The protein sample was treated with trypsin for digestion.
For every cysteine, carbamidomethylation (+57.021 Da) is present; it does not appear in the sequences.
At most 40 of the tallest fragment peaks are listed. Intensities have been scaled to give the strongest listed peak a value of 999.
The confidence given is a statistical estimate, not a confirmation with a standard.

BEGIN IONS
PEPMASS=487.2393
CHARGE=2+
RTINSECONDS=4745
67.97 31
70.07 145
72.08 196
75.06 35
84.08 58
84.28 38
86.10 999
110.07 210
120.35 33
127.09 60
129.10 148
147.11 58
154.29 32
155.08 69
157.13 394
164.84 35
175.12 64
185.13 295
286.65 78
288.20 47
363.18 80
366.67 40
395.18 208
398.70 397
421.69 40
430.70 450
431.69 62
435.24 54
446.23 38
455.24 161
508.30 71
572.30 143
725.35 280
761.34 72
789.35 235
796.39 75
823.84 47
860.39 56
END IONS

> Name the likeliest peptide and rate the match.
1) IAGCHM[Oxidation]IR (secure)

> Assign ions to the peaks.
86.10: imm L/I
110.07: imm H
157.13: a2
175.12: y1
185.13: b2
286.65: y4²⁺
288.20: y2
363.18: y6-CH4SO²⁺
366.67: y5²⁺
395.18: y6²⁺
398.70: y7-CH4SO²⁺
430.70: y7²⁺
435.24: y3
455.24: precursor-CH4SO²⁺
508.30: y4-CH4SO
572.30: y4
725.35: y6-CH4SO
789.35: y6
796.39: y7-CH4SO
860.39: y7